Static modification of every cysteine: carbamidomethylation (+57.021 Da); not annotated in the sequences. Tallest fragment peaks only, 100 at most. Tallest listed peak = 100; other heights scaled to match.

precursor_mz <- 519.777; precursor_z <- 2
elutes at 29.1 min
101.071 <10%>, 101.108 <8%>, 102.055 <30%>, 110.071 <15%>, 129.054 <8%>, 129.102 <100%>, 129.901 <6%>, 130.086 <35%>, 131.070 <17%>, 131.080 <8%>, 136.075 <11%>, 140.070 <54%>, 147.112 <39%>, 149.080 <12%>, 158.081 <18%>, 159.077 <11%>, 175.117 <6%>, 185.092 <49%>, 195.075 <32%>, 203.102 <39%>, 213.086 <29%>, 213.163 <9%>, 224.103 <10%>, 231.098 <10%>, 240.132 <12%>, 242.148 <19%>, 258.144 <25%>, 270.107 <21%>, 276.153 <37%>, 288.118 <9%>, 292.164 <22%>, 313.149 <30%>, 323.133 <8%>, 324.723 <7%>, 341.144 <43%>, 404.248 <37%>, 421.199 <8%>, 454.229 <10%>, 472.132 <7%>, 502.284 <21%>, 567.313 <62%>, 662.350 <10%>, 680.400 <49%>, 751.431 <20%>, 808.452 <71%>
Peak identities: 101.108 is K immonium, 102.055 is a1, 129.102 is y1-H2O, 130.086 is y1-NH3, 131.080 is internal TG-CO, 136.075 is Y immonium, 147.112 is y1, 159.077 is internal TG, 203.102 is a2, 213.086 is b2-H2O, 231.098 is b2, 242.148 is internal GAL, 258.144 is y2-H2O, 270.107 is b3-H2O, 276.153 is y2, 288.118 is b3, 292.164 is internal YK, 341.144 is b4-H2O, 404.248 is y3, 454.229 is b5-H2O, 567.313 is y4, 680.400 is y5, 751.431 is y6, 808.452 is y7
Proposed peptide: ETGALYKEK (0.99)
Modified residues: none
Monoisotopic mass: 1037.5393 Da
Matched intensity: 68%
Backbone bonds with an ion: 7 of 8
Neutral mass: 1037.539 Da

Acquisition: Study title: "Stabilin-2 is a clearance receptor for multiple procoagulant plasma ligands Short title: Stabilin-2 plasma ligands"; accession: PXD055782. Derived from Homo sapiens. Experimental condition: material: cultured cells incubated with human plasma; treatment: human plasma and biotin (TurboID proximity labeling); extract: streptavidin pull-down of biotinylated proteins. The proteins had been digested by trypsin. Measured on Q Exactive (HCD).